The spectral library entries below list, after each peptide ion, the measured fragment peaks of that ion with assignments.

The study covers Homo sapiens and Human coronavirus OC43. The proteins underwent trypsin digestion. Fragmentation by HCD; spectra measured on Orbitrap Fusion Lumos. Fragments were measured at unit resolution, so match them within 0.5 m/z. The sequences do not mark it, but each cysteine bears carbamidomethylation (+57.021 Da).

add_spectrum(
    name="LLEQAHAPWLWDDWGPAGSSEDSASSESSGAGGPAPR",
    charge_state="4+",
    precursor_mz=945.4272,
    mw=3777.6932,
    data=[(159.07,0.678,"W immonium"),(160.08,0.163),(175.09,0.172,"y1"),(187.08,0.281),(199.19,0.317,"a2"),(215.17,0.282),(227.25,0.236,"b2"),(272.14,0.361,"y2"),(286.20,0.171),(314.12,0.383),(400.11,0.169),(417.19,0.256),(440.24,0.335,"y4"),(441.32,0.177),(497.33,0.385,"y5"),(498.33,0.155,"y5 iso1"),(528.15,0.173),(554.31,1.000,"y6"),(555.38,0.529),(556.40,0.173),(559.25,0.185),(625.43,0.548,"y7"),(626.51,0.284,"y7 iso1"),(644.24,0.301),(666.46,0.156),(682.36,0.827,"y8"),(683.45,0.581),(684.42,0.166),(729.42,0.202),(761.47,0.152),(763.47,0.463,"b7"),(764.45,0.342),(769.33,0.631,"y9"),(770.44,0.463),(788.36,0.253,"b13++"),(813.46,0.169),(856.46,0.776,"y10"),(857.42,0.595),(858.45,0.266),(860.54,0.172,"b8"),(910.40,0.206),(917.17,0.190),(928.51,0.238),(948.85,0.538),(981.47,0.261),(985.57,0.264,"y11"),(986.52,0.230),(1046.44,0.269,"b9"),(1067.56,0.349),(1072.40,0.236,"y12"),(1073.41,0.200,"y12 iso1"),(1159.70,0.478,"b10 or y13"),(1160.68,0.688),(1161.63,0.205),(1186.74,0.164),(1252.62,0.292),(1253.48,0.154),(1346.17,0.203),(1461.59,0.168),(1466.67,0.159),(1575.79,0.169,"b13"),(1576.74,0.313),(1762.85,0.275),(1820.82,0.257)]
)
Chance of being right: 0.99